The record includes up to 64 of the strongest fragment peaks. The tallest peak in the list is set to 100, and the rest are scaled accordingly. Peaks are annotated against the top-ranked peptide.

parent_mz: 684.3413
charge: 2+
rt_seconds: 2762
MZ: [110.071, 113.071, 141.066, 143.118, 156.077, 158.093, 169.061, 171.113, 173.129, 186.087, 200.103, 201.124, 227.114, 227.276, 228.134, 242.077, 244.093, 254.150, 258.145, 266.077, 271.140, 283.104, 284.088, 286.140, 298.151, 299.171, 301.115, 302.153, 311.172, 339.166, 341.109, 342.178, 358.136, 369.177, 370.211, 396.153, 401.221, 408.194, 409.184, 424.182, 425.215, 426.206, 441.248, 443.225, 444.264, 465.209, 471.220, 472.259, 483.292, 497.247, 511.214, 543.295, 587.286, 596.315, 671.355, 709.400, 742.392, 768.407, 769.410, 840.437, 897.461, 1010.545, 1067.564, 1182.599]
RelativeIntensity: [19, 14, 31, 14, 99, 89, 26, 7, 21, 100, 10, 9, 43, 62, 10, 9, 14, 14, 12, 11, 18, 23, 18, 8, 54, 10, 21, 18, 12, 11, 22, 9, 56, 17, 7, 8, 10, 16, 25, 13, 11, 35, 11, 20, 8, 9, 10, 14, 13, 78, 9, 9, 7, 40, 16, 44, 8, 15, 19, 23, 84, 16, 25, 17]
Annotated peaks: {"110.071": "H immonium", "143.118": "int GL-CO", "156.077": "y1", "158.093": "a2", "169.061": "b2-NH3", "171.113": "int GL", "186.087": "b2", "200.103": "int AQ", "227.114": "y2", "228.134": "int GLG", "244.093": "int ADG", "271.140": "int AQA", "283.104": "b3-H2O", "284.088": "b3-NH3", "286.140": "int DGL", "298.151": "y3", "299.171": "int VAQ", "301.115": "b3", "302.153": "int LGM", "341.109": "b4-NH3", "342.178": "int AQAA", "358.136": "b4", "370.211": "int VAQA", "401.221": "int GMLV", "409.184": "y4-NH3", "426.206": "y4", "443.225": "a5", "471.220": "b5", "497.247": "y5", "511.214": "b6-NH3", "596.315": "y6", "709.400": "y7", "840.437": "y8", "897.461": "y9", "1010.545": "y10", "1067.564": "y11", "1182.599": "y12"}
Peptide matches: {"NADGLGMLVAQAAH": 0.99}
Mods: none
Mass error: +1.3 ppm
Explained intensity: 74%
Bonds covered: 12 of 13
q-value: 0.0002
Cleavage: one end was not made by the enzyme
Order not shown by the fragments: N1-A2

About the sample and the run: Proteins were proteolysed with trypsin. Fragmentation type: HCD.